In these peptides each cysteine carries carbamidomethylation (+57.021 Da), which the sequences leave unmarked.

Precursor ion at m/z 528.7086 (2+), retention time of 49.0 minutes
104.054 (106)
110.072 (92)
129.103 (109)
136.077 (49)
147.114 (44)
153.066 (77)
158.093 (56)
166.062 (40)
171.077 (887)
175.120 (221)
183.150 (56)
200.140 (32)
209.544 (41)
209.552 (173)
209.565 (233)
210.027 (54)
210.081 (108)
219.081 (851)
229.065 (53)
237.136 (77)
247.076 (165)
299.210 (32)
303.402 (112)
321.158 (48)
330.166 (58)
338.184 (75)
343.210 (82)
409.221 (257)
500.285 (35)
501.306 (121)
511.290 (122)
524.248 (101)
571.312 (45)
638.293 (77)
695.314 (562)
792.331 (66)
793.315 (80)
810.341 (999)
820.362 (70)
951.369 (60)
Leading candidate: DMDGNDAYR (99%)
Theoretical neutral mass: 1055.3978 Da; Precursor mass error: +4.6 ppm; Intensity explained: 58%; Backbone bonds with an ion: 7 of 8; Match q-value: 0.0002; Protein match: Glycine cleavage system P protein (Gldc, Q9VH09); Protein positions: 328-336; Residues whose order the peaks leave open: D1-M2
Peak annotations:
| m/z | ion |
|---|---|
| 104.054 | imm(M) |
| 136.077 | imm(Y) |
| 158.093 | y1-NH3 |
| 175.120 | y1 |
| 219.081 | a2 |
| 229.065 | b2-H2O |
| 247.076 | b2 |
| 321.158 | y2-NH3 |
| 338.184 | y2 |
| 409.221 | y3 |
| 524.248 | y4 |
| 638.293 | y5 |
| 695.314 | y6 |
| 792.331 | y7-H2O |
| 793.315 | y7-NH3 |
| 810.341 | y7 |

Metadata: Species of origin: Drosophila melanogaster. The enzyme used for digestion was trypsin. Precursor fragmentation: HCD.